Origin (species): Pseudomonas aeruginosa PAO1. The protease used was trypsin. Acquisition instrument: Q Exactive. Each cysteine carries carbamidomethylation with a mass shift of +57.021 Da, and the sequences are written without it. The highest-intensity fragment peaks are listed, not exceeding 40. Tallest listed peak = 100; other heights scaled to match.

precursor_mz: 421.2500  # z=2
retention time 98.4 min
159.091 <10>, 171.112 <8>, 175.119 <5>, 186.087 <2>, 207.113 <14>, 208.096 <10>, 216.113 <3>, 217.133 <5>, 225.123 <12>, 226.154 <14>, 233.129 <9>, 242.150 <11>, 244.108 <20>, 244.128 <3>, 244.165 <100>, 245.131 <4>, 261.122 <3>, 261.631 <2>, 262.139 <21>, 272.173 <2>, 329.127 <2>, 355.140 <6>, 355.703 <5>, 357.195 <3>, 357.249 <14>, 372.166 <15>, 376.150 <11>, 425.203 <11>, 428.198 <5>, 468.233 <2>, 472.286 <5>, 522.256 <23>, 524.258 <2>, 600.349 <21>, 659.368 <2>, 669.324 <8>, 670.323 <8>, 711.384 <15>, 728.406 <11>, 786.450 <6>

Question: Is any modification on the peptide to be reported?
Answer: No, none to report.

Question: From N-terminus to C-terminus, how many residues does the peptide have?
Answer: Its length is 7 residues.

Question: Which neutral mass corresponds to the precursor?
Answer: From (m/z − 1.00728) × 2 we get 840.485 Da.

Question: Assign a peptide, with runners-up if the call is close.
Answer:
1. LQGWLPK (confidence 99%)

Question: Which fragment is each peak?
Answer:
imm. W	159.09
int(QG)	186.09
int(GW-CO)	216.11
b2-NH3	225.12
y2-H2O	226.15
b2	242.15
int(GW)	244.11
y2	244.17
y3	357.25
int(QGW)	372.17
y5	600.35
y6-NH3	711.38
y6	728.41

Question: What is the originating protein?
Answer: Probable permease of ABC sugar transporter (PA3189, Q9HZ49), residues 24 to 30.

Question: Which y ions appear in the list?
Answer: y2, y3, y5 and y6.